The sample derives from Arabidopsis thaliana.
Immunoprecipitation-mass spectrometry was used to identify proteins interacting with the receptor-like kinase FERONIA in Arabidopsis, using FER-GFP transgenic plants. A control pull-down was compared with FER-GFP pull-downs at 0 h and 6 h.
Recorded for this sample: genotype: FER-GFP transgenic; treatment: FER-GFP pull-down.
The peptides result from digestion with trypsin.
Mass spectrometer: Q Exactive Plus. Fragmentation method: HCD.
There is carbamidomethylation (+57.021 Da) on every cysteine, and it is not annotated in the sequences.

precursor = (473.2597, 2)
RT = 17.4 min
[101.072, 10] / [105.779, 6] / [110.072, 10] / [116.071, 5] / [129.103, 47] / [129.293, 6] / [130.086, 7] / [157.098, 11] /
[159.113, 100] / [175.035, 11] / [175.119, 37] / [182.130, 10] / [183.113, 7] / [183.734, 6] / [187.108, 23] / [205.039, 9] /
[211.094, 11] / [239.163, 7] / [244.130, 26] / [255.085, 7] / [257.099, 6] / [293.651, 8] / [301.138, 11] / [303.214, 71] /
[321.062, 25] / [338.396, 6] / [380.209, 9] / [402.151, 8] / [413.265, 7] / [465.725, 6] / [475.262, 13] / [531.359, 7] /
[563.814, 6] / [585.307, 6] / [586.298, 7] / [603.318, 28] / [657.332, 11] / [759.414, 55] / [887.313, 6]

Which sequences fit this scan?
SVGVQGDKR
Probability correct: 99%

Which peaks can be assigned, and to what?
101.072 is immonium Q | 129.103 is int VG-CO | 157.098 is int VG | 159.113 is a2 | 175.119 is y1 | 187.108 is b2 | 244.130 is b3 | 293.651 is y5-NH3 2+ | 303.214 is y2 | 380.209 is y7 2+ | 475.262 is y4 | 585.307 is y5-H2O | 586.298 is y5-NH3 | 603.318 is y5 | 759.414 is y7

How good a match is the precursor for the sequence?
m/z calculated: 473.2592. Resulting error: +1.0 ppm.

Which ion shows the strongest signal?
At m/z 159.113 the ion is a2, which denotes the first 2 residues (SV), charge 1+, minus CO.